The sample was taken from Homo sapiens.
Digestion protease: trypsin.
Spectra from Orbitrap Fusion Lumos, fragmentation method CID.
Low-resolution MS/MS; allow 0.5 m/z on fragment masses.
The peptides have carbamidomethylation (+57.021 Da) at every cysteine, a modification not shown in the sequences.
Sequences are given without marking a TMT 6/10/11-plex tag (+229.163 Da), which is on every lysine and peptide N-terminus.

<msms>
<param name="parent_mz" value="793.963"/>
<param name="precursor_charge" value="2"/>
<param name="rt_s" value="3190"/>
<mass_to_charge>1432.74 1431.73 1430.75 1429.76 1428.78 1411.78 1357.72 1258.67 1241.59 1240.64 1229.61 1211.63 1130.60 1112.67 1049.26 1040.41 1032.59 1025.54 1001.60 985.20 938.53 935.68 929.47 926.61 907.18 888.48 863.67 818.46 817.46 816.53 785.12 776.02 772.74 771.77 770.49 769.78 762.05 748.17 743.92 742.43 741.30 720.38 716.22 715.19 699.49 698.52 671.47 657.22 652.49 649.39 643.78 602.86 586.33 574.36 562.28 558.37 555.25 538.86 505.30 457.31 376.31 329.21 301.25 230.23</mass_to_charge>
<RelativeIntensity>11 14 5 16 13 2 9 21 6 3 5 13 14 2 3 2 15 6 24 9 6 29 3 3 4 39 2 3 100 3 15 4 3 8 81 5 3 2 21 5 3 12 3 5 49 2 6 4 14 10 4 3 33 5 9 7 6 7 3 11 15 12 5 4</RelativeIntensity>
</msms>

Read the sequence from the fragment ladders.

The precursor at m/z 793.963, charge 2+, has a neutral mass of 1585.911 Da.

y series, read from the C-terminus, starting from water plus a proton (19.018):
y1 376.31: +357.29 = K(+229.16)
y2 505.30: +128.99 = E
y3 562.28: +56.98 = G
y4 649.39: +87.11 = S
y5 720.38: +70.99 = A
y6 817.46: +97.08 = P
y7 888.48: +71.02 = A
y8 1001.60: +113.12 = L/I
y9 1130.60: +129.00 = E
y10 1258.67: +128.07 = Q
Going from the last y ion to the whole peptide (MH+): 328.25 = V with the terminal +229.16

For the b series, read from the N-terminus and start from a proton (1.007):
b1 329.21: +328.20 = V with the terminal +229.16
b2 457.31: +128.10 = Q
b3 586.33: +129.02 = E
b4 699.49: +113.16 = L/I
b5 770.49: +71.00 = A
b7 938.53: +168.04 = perhaps A + P (order unknown)
b8 1025.54: +87.01 = S
b? 1211.63: +186.09 = perhaps W, or A + D, or E + G, or S + V (order unknown)
What remains between the final b ion and the whole peptide (MH+, less water)? 357.28 = K(+229.16)

The peptide in the match is VQELAPASGEK, at 1585.908 Da by calculation. The ladders do not distinguish L from I.

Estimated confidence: 99%
Fragment ions:
* 376.31 = y(1)+
* 505.30 = y(2)+
* 562.28 = y(3)+
* 649.39 = y(4)+
* 720.38 = y(5)+
* 817.46 = y(6)+
* 888.48 = y(7)+
* 1001.60 = y(8)+
* 1130.60 = y(9)+
* 1258.67 = y(10)+
* 329.21 = b(1)+
* 457.31 = b(2)+
* 586.33 = b(3)+
* 699.49 = b(4)+
* 770.49 = b(5)+
* 938.53 = b(7)+
* 1025.54 = b(8)+
* 1211.63 = b(10)+
* 1112.67 = y(9)-H2O+
* 1240.64 = y(10)-H2O+
* 1241.59 = y(10)-NH3+
* 301.25 = a(1)+
* 558.37 = a(3)+
* 671.47 = a(4)+
* 742.43 = a(5)+
* 785.12 = precursor-H2O++
* 818.46 = y(6)+ isotope